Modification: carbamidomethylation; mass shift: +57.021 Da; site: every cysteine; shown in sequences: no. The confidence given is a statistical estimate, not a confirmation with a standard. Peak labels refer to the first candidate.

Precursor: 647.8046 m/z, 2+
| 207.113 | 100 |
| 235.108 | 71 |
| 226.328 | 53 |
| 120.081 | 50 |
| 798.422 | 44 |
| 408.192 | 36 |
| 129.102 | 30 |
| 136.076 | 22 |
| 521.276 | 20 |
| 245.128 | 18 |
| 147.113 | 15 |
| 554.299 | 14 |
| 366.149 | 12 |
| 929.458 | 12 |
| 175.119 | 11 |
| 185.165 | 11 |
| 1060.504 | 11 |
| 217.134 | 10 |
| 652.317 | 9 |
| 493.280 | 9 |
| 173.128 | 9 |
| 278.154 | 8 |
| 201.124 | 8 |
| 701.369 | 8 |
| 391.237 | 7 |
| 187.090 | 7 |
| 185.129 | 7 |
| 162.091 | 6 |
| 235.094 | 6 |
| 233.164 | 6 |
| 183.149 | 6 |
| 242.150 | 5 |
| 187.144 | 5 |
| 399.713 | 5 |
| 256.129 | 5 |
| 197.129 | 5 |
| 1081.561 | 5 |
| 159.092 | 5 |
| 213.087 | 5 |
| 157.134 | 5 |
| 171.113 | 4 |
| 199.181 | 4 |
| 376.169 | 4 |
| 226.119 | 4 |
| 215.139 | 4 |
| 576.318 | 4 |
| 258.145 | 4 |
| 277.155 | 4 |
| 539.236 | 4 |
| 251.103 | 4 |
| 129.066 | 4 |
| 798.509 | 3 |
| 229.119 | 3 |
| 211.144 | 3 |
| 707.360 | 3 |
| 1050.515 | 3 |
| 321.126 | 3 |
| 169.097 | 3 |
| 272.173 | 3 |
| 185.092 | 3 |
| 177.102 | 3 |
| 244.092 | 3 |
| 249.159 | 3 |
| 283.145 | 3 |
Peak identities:
y1 +K	147.113
y2 +M	278.154
y3 +L	391.237
y4 +Y	554.299
y5 +F	701.369
y6 +P	798.422
y6 2+	399.713
y7 +M	929.458
y8 +M	1060.504
b2 +SF	235.108
b3 +M	366.149
y1-H2O	129.102
a2	207.113
internal PF-CO	217.134
internal PF	245.128
internal YL-CO	249.159
internal YL	277.155
internal MPF	376.169
internal PFY	408.192
internal PFYL	521.276
internal MPFY	539.236
internal PFYLM	652.317
imm F	120.081
imm Y	136.076
Interpretation: SFMMPFYLMK
Reliability: 99%
Elemental formula: C62H91N11O13S3
Calculated monoisotopic mass: 1293.5960 Da
Share of listed intensity explained: 68%
From protein: WW domain-binding protein 2 (Wbp2, Q8R478)
Residues: 69-78
Observed mass: 1293.595 Da
Order not shown by the fragments: S1-F2

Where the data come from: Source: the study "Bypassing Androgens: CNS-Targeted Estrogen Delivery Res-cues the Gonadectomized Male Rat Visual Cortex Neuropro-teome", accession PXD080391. organism=Rattus norvegicus. Conditions of this sample: strain: Brown Norway; material: visual cortex; treatment: orchiectomy. The digest was prepared with trypsin. Acquisition was done on Orbitrap Exploris 480.